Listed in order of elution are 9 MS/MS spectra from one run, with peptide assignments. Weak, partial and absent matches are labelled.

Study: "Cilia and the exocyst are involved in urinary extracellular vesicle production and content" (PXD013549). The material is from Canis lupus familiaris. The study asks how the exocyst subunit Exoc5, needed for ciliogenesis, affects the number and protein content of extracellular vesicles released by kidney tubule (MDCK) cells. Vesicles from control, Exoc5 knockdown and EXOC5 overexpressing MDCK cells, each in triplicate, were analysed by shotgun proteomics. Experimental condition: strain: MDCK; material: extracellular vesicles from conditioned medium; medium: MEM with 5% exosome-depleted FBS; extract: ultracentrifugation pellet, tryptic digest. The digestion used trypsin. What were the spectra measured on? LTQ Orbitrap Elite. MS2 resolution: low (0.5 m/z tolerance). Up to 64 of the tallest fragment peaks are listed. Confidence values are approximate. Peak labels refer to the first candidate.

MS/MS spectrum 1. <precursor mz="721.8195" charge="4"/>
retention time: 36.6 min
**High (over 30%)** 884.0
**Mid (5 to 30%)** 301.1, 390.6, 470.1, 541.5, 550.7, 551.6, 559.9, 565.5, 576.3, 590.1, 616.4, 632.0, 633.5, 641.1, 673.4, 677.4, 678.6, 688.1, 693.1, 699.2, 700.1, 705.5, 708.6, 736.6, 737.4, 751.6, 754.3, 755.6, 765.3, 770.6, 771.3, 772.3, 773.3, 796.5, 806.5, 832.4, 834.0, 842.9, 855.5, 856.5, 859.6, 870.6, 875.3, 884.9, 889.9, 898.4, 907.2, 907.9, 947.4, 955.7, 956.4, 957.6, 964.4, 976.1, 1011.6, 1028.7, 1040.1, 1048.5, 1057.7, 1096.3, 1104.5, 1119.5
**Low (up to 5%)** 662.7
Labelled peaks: y6 at 576.3 | y7 at 677.4 | y8 at 806.5 | y11(2+) at 559.9 | y16(2+) at 842.9 | y18(2+) at 907.2 | y19(2+) at 964.4 | y21(2+) at 1028.7 | b5 at 616.4 | b6 at 673.4 | b7 at 772.3 | b10 at 957.6 | b12(2+) at 565.5 | b16(2+) at 755.6 | b18(2+) at 884.0 | b20(2+) at 976.1 | b21(2+) at 1040.1 | b22(2+) at 1104.5 | b23(3+) at 770.6 | b27(3+) at 889.9 | b7-H2O at 754.3 | b7+i at 773.3
ID: [+57.0215]-KDEGEGVGGADGAGDHQEPSQETGEATAK (tentative); alternatively K[+57.0215]DEGEGVGGADGAGDHQEPSQETGEATAK (speculative); alternatively KD[+57.0215]EGEGVGGADGAGDHQEPSQETGEATAK (speculative)

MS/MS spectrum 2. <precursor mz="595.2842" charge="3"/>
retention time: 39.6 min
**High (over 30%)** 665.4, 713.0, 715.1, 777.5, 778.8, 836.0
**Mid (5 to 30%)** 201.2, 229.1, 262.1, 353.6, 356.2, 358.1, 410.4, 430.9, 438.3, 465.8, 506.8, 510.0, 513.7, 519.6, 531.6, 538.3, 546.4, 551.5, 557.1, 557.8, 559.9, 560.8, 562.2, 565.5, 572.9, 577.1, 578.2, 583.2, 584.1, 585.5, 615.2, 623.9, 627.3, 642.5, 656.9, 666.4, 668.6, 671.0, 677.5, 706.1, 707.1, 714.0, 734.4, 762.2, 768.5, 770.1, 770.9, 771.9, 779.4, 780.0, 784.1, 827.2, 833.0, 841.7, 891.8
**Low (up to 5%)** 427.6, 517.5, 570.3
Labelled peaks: -
ID: unidentified

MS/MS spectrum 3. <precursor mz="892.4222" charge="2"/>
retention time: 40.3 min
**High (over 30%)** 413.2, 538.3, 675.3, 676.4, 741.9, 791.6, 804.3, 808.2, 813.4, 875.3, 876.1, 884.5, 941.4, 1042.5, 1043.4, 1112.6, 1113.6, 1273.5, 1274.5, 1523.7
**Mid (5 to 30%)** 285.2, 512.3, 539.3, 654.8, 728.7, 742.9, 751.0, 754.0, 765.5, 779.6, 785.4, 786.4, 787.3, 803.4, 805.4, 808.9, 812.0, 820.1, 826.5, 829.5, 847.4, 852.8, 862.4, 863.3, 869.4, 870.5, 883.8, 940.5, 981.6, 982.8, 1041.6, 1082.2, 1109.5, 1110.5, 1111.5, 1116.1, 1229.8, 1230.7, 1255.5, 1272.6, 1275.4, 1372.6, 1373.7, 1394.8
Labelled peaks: y4 at 538.3 | y5 at 675.3 | y6 at 803.4 | y7 at 940.5 | y8 at 1041.6 | y9 at 1112.6 | y10 at 1272.6 | b2 at 285.2 | b3 at 413.2 | b4 at 512.3 | b8 at 981.6 | b9 at 1109.5 | y6-H2O at 785.4 | y10-NH3 at 1255.5 | b7-H2O at 826.5 | y4+i at 539.3 | b8+i at 982.8 | y9+i at 1113.6
ID: [+57.0215]-LNQVC[+57.0215]ATHQHFESR (fair)

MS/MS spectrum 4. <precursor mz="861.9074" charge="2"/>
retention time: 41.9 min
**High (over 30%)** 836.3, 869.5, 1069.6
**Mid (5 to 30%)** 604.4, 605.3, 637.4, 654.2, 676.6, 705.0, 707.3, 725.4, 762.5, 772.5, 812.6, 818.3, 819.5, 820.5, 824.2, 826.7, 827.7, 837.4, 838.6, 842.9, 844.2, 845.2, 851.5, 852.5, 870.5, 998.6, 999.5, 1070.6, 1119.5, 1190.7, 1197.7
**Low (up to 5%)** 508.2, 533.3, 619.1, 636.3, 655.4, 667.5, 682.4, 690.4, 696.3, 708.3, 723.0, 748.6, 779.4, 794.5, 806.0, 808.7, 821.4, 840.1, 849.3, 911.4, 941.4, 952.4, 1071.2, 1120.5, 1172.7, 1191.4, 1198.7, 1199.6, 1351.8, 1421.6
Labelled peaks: y4 at 533.3 | y5 at 604.4 | y7 at 772.5 | y8 at 869.5 | y9 at 998.6 | y10 at 1069.6 | y11 at 1197.7 | y13 at 1351.8 | y13(2+) at 676.6 | y14(2+) at 705.0 | y15(2+) at 762.5 | y16(2+) at 826.7 | b7 at 654.2 | b8 at 725.4 | b12 at 1119.5 | b13 at 1190.7 | y8-H2O at 851.5 | b6-H2O at 508.2 | b7-H2O at 636.3 | b7-NH3 at 637.4 | b8-H2O at 707.3 | b13-H2O at 1172.7 | b7+i at 655.4 | y8+i at 870.5 | y9+i at 999.5 | y10+i at 1070.6 | b12+i at 1120.5 | y11+i at 1198.7
ID: AQDGPGQAEPPAATE[+57.0215]AR (fair)

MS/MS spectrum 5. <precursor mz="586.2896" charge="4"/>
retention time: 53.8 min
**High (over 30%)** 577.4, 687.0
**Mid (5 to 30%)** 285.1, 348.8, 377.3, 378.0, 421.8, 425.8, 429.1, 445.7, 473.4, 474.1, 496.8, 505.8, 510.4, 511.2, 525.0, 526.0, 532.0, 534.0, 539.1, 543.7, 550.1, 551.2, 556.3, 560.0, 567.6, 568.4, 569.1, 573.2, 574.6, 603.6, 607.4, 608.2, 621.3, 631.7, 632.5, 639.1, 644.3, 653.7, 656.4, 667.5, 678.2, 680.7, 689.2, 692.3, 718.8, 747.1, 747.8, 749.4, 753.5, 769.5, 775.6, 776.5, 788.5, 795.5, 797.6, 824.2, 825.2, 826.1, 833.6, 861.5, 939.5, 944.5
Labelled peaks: -
ID: unknown

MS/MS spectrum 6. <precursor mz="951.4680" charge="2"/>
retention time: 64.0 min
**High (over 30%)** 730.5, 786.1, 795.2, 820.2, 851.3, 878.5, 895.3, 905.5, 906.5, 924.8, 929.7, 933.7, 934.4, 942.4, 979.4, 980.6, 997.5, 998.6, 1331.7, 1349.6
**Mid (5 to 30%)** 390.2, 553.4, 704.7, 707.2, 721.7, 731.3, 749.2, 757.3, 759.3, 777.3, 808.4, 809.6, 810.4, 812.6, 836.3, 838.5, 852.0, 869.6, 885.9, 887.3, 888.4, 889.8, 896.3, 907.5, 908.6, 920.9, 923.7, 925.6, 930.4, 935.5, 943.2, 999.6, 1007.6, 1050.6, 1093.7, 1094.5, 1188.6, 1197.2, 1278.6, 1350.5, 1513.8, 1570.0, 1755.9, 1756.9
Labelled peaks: y4 at 390.2 | y5 at 553.4 | y8 at 808.4 | y9 at 905.5 | y11 at 1093.7 | y14(2+) at 730.5 | y15(2+) at 795.2 | y16(2+) at 851.3 | y17(2+) at 895.3 | b7 at 809.6 | b9 at 997.5 | b12 at 1278.6 | b13 at 1349.6 | b17 at 1755.9 | b9-H2O at 979.4 | b13-H2O at 1331.7 | b8-H2O or b17(2+) at 878.5 | parent-H2O(2+) at 942.4 | b7+i at 810.4 | y9+i at 906.5 | b9+i at 998.6 | b13+i at 1350.5 | b17+i at 1756.9
ID: LSLEGDH[+57.0215]STPPSAYGSVK (tentative); alternatively LSLEGD[+57.0215]HSTPPSAYGSVK (speculative)

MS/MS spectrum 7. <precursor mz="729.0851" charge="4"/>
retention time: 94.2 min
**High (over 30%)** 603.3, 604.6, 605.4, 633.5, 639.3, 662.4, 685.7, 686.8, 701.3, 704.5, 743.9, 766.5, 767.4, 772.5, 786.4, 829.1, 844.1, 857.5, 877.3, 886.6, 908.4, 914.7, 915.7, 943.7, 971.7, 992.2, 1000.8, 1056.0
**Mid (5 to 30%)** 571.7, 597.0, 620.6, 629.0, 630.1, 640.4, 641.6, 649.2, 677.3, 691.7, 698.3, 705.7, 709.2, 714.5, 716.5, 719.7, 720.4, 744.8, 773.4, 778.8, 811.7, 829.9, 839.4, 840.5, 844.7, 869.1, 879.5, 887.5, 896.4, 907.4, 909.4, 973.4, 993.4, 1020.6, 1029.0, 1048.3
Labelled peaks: y12(2+) at 743.9 | y14(2+) at 829.1 | y15(2+) at 886.6 | y16(2+) at 943.7 | y17(2+) at 1000.8 | b6 at 639.3 | b7 at 786.4 | b10(2+) at 571.7 | b13(2+) at 714.5 | b6+i at 640.4
ID: [+57.0215]-ARPEGAFQNNDGLYDPDC[+57.0215]DEKGLFK (speculative); alternatively ARPE[+57.0215]GAFQNNDGLYDPDC[+57.0215]DEKGLFK (speculative)

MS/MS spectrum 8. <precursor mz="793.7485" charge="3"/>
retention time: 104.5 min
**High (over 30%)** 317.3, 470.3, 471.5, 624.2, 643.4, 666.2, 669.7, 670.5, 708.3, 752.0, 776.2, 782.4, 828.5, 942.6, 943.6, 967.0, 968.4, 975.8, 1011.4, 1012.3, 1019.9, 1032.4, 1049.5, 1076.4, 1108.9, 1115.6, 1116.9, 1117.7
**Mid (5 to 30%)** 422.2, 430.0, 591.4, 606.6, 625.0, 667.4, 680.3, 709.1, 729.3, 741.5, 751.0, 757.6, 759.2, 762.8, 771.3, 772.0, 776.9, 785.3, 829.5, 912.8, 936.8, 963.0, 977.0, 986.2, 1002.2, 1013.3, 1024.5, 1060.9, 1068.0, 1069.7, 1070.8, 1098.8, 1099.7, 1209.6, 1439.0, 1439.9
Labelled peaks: y3 at 317.3 | y6 at 643.4 | y7 at 771.3 | y8 at 828.5 | y9 at 942.6 | y12(2+) at 666.2 | y16(2+) at 912.8 | y17(2+) at 963.0 | y18(2+) at 1019.9 | y18(3+) at 680.3 | y19(2+) at 1076.4 | b9 at 1049.5 | b10 at 1209.6 | b11(2+) at 669.7 | b13(2+) at 776.2 | b17(2+) at 975.8 | b18(2+) at 1032.4 | b19(2+) at 1060.9 | b20(2+) at 1116.9 | y8+i at 829.5 | y9+i at 943.6
ID: [+57.0215]-NGLLTEHNIC[+57.0215]EVNGQNVIGLK (speculative)

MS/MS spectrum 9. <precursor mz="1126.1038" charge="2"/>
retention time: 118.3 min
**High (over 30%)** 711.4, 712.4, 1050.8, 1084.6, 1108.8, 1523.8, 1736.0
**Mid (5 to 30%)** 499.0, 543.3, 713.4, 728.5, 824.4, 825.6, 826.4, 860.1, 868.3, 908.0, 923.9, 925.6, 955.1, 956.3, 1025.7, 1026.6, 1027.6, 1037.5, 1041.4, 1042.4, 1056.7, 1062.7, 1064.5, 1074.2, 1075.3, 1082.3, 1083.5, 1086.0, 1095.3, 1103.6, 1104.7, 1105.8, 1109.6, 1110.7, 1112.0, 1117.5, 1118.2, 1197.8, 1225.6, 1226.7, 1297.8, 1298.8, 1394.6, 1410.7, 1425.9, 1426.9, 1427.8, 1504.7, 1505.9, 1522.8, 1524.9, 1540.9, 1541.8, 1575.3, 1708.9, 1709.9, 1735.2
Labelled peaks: y5 at 543.3 | y7 at 711.4 | y8 at 824.4 | y9 at 925.6 | y10 at 1026.6 | y13 at 1297.8 | y14 at 1425.9 | y17 at 1735.2 | y17(2+) at 868.3 | b12 at 1225.6 | b14 at 1427.8 | b15 at 1540.9 | b17 at 1708.9 | b10-H2O at 1037.5 | b14-NH3 at 1410.7 | b15-H2O at 1522.8 | b15-NH3 at 1523.8 | a10 at 1027.6 | a12 at 1197.8 | y11-NH3 or b11-H2O at 1108.8 | parent-H2O(2+) at 1117.5 | y7+i at 712.4 | b12+i at 1226.7 | y13+i at 1298.8 | y14+i at 1426.9 | b17+i at 1709.9
ID: N[+0.9840]GESQPLVQTAVTTIPAPADLK (fair); alternatively NGESQ[+0.9840]PLVQTAVTTIPAPADLK (speculative)
Species: Canis lupus